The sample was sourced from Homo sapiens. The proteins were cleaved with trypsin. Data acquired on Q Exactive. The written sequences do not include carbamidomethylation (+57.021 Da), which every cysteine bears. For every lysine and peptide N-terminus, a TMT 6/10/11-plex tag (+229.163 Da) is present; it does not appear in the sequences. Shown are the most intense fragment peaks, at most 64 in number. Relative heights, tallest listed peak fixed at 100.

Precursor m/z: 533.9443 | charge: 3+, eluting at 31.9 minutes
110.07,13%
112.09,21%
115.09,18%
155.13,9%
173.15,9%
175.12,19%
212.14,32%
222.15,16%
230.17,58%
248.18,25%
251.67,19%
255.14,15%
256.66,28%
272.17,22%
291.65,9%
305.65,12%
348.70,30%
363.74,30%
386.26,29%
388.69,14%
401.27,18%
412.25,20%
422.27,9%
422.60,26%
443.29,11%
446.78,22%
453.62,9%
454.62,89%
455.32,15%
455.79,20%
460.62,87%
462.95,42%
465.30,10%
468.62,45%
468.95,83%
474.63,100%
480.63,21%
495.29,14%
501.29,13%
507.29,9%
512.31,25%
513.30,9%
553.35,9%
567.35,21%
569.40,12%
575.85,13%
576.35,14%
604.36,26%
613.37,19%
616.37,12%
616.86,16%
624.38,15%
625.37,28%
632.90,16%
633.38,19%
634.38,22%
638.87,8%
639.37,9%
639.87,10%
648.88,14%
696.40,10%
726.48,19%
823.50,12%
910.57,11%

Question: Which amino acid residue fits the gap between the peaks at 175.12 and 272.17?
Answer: Subtraction gives 97.05, which matches the residue mass of proline (P) (97.05).

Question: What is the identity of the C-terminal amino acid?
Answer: R, that is, arginine.

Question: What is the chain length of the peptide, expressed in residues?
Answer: It has 9 residues.

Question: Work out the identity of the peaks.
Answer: y1 +R 175.12 | y2 +P 272.17 | y4 +PK 726.48 | y4++ 363.74 | b2 +GR 443.29 | b2++ 222.15 | b3++ +S(ph) 305.65 | y2-NH3 255.14 | y6-H3PO4++ 446.78 | b3-H3PO4 512.31 | b3-H3PO4++ 256.66 | b5-H3PO4++ 388.69 | precursor-H3PO4+++ 501.29 | R-NH3 immonium 112.09 | tag ion 230.17

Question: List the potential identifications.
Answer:
1) GRS(ph)PS(ph)PKPR, near certain

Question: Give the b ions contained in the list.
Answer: b2 and b3.

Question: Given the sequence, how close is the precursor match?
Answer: The error is +0.6 ppm, given a calculated m/z of 533.9440.

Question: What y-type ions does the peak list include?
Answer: y1, y2 and y4.

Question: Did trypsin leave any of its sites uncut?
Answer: missed=1; after R2.